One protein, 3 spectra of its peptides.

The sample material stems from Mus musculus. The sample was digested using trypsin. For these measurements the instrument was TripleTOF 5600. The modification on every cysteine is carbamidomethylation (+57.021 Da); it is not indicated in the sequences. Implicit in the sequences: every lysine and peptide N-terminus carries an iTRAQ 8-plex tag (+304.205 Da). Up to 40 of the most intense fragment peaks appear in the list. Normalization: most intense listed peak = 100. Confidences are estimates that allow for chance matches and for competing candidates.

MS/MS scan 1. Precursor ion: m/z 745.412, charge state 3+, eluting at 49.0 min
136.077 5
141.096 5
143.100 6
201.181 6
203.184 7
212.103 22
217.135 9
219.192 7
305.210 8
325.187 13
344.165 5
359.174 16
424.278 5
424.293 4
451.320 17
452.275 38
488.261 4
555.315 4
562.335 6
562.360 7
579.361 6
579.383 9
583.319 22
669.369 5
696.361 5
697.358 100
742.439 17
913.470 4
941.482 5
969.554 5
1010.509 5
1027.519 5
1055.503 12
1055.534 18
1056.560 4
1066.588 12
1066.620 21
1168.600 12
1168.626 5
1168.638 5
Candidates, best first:
  FMNPFNLPNLYQK, probability 0.99
Annotation: 136.077: immonium Y, 212.103: internal NP, 305.210: intact tag, 325.187: internal NLP, 424.293: a1, 451.320: y1, 452.275: b1, 562.360: y2-NH3, 579.383: y2, 583.319: b2, 669.369: a3, 697.358: b3, 742.439: y3, 941.482: b5, 969.554: y5, 1055.534: b6, 1066.620: y6, 1168.600: b7

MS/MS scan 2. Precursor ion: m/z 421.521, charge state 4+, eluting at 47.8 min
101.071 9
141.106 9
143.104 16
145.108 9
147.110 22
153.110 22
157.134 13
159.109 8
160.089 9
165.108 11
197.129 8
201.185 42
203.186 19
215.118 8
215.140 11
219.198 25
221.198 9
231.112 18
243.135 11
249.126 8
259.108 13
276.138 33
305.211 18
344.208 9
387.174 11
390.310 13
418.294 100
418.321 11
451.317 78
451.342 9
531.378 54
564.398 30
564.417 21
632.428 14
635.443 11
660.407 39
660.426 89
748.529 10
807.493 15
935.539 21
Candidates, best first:
  LLEFQLALK, probability 0.99
Annotation: 101.071: immonium Q, 215.140: internal LE-CO, 243.135: internal LE, 305.211: intact tag, 418.294: b1, 451.317: y1, 531.378: b2, 564.398: y2, 632.428: a3, 635.443: y3, 660.426: b3, 748.529: y4, 807.493: b4, 935.539: b5

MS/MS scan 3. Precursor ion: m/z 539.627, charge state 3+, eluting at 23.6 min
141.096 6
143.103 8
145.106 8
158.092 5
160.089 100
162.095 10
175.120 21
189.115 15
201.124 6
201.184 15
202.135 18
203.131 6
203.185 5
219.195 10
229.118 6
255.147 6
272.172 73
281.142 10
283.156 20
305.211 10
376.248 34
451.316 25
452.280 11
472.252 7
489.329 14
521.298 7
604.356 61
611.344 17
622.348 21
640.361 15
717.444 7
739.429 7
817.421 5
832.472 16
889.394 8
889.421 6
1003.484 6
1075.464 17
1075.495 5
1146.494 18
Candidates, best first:
  ALDLDSSCK, probability 0.99
Annotation: 305.211: intact tag, 376.248: b1, 451.316: y1, 489.329: b2, 604.356: b3, 611.344: y2, 717.444: b4, 832.472: b5

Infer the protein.
Stress-induced-phosphoprotein 1 (Stip1, Q60864).

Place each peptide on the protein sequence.
FMNPFNLPNLYQK (124-136), LLEFQLALK (407-415), ALDLDSSCK (454-462).

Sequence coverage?
31 of its 543 residues (6%).